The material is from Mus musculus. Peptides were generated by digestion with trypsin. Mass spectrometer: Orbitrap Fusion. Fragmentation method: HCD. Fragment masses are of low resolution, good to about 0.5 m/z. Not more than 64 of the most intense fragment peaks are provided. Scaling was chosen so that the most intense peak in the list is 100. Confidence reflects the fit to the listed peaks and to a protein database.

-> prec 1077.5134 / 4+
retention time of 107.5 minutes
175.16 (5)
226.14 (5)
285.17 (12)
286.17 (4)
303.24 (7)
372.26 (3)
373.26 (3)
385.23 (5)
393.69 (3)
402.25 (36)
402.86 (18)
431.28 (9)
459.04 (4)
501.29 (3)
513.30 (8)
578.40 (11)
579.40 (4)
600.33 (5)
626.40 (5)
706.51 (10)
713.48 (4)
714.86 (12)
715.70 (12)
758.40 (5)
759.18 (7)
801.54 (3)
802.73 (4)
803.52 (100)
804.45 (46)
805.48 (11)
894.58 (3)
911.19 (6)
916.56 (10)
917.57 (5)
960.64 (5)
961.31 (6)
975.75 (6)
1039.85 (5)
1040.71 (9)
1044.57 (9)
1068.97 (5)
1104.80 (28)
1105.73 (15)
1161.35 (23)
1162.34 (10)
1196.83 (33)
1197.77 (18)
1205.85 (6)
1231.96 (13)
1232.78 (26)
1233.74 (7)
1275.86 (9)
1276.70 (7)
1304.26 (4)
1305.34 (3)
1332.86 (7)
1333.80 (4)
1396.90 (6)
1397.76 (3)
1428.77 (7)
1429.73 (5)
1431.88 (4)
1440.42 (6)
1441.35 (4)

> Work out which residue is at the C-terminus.
Residue: arginine (R).

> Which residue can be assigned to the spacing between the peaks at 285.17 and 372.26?
The spacing comes out at 87.09. That corresponds to serine (S), residue mass 87.03.

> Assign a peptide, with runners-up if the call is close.
FHSTYEELTGWLREAEEELAASGGQSPTGEQIPQFQQR [0.99]

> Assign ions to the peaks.
y6 at 803.52, y6 M+1 at 804.45, y6++ at 402.25, b20++ at 1196.83, b18++ at 1104.80, b19++ at 1161.35, b21++ at 1231.96, y12++ at 714.86, b2 at 285.17, y4 at 578.40, y5 at 706.51, y7 at 916.56, b22++ at 1275.86, y3 at 431.28, y8 at 1044.57, b24++ at 1332.86, y12 at 1428.77, y2 at 303.24, b15++ at 911.19, b16++ at 975.75, b26++ at 1440.42, b25++ at 1396.90, y7 M+1 at 917.57, y1 at 175.16, y12 M+1 at 1429.73, y13++ at 758.40, b23++ at 1304.26, y4 M+1 at 579.40, b3 at 372.26

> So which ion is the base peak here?
m/z 803.52, ion y6, the last 6 residues (PQFQQR), charge 1+.